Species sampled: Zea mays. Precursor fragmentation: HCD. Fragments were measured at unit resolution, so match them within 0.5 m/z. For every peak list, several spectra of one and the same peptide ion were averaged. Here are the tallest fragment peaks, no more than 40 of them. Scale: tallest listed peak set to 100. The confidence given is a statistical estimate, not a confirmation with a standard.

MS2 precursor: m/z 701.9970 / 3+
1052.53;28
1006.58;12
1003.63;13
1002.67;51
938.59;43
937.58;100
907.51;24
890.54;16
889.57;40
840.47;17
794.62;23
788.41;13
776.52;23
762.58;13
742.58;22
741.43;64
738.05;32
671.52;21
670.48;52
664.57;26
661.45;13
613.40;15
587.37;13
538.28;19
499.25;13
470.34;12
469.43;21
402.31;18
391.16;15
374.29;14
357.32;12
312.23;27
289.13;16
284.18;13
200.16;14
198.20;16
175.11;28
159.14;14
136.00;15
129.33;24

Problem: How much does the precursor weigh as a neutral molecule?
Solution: From (m/z − 1.00728) × 3 we get 2102.969 Da.

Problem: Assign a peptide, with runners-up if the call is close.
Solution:
1. GSADSVLFGAM[Oxidation]DPVAGTAEHR (almost certain)

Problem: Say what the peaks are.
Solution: 175.11 y1+, 312.23 y2+, 613.40 y5+, 670.48 y6+, 741.43 y7+, 840.47 y8+, 937.58 y9+, 469.43 y9++, 664.57 y13++, 738.05 y14++, 794.62 y15++, 198.20 b3-H2O+, 499.25 b6-H2O+, 1052.53 y10+ or b11+, 671.52 y6+ isotope, 742.58 y7+ isotope, 938.59 y9+ isotope

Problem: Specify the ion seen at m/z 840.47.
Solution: The peak at m/z 840.47 is assigned to y8+, which represents the last 8 residues (VAGTAEHR), charge 1+.

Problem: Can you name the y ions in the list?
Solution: y1, y2, y5, y6, y7, y8, y9, y13, y14 and y15.